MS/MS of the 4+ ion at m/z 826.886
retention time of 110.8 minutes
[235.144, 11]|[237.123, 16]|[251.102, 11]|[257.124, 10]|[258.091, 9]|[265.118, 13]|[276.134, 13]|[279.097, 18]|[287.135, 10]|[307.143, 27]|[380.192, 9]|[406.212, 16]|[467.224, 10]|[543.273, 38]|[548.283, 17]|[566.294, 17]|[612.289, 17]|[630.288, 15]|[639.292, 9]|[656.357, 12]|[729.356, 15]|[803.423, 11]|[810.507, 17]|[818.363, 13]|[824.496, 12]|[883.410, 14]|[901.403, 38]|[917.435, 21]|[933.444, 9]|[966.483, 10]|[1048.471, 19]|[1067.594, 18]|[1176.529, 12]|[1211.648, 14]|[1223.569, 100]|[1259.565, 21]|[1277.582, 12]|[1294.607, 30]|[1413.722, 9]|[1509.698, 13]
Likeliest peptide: LEHSVYGDFQTYVAGQSQAPC(+57.02)YFIHVC(+57.02)K (0.99)
PTMs: carbamidomethylation on C21 and carbamidomethylation on C27
Matched intensity: 80%
Bonds covered: 18 of 27
From protein: Glycine N-methyltransferase (gnmt, A0A8P4JUS2)
Taxon: Dicentrarchus labrax
Order taken from the database: L1-H3, G7-D8, Y12-V13, A14-Q16, S17-Q18, P20-C21, C27-K28
Annotated peaks: 237.123 = TY-CO internal | 257.124 = AGQ internal | 258.091 = PC(+57.02) internal | 265.118 = TY internal | 276.134 = FQ internal | 287.135 = SQA internal | 307.143 = y2 | 380.192 = b3 | 406.212 = y3 | 467.224 = b4 | 543.273 = y4 | 548.283 = b5-H2O | 566.294 = b5 | 612.289 = y9++ | 630.288 = b11-H2O++ | 639.292 = b11++ | 656.357 = y5 | 729.356 = b6 | 803.423 = y6 | 818.363 = PC(+57.02)YFIH internal | 883.410 = y15++ | 901.403 = b8 | 966.483 = y7 | 1048.471 = b9 | 1176.529 = b10 | 1223.569 = y9 | 1259.565 = b11-H2O | 1277.582 = b11 | 1294.607 = y10 | 1509.698 = y12

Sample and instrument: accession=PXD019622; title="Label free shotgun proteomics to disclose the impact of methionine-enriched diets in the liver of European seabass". The specimen is from Dicentrarchus labrax. Recorded for this sample: material: liver; time: 85 days of feeding. Proteolysis: trypsin. Measurements were performed with Q Exactive as the instrument.